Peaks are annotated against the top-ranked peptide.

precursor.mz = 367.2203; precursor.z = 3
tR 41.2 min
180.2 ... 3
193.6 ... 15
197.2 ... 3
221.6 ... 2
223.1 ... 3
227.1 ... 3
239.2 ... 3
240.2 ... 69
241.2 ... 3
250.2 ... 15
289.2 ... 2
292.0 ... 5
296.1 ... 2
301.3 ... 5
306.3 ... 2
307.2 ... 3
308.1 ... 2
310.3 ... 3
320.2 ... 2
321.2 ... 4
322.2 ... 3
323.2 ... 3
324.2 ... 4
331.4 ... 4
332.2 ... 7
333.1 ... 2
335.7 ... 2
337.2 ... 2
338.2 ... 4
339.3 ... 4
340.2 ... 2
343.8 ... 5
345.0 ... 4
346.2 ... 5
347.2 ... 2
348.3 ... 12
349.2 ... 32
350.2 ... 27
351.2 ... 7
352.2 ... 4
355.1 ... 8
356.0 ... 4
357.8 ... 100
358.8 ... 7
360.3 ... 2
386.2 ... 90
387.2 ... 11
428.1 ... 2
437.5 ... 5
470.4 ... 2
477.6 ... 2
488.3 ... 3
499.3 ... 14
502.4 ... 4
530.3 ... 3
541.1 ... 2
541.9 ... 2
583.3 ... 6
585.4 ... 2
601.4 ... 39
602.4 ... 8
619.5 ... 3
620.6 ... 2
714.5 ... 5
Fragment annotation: y3(2+) (193.6) | b2 (227.1) | y4(2+) (250.2) | y2 (289.2) | b7(2+) (357.8) | y3 (386.2) | y3 isotope (387.2) | y4 (499.3) | b5 (502.4) | b6 (601.4) | b6 isotope (602.4) | b7 (714.5)
Call: LISSTVIPNR
Conf.: high, 98%
Calculated mass: 1098.6397 Da; Precursor error: -0.6 ppm; Backbone bonds with an ion: 5 of 9; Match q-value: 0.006; From protein: DNA-directed RNA polymerase subunit beta (rpoB, Q18CF1); Species: Clostridioides difficile; Observed mass: 1098.639 Da; Order not fixed by the main ion series: S3-T5, N9-R10

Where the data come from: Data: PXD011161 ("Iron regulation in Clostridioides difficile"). Source organism: Clostridioides difficile 050-P50-2011. Experimental condition: material: cells (cytoplasmic proteome); genotype: wild type; treatment: high iron; dose: 15 µM iron; time: exponential growth phase; medium: Clostridium difficile minimal medium (CDMM). Protease used: trypsin. Acquisition details: instrument LTQ Orbitrap Elite, fragmentation CID. Fragments were measured at unit resolution, so match them within 0.5 m/z.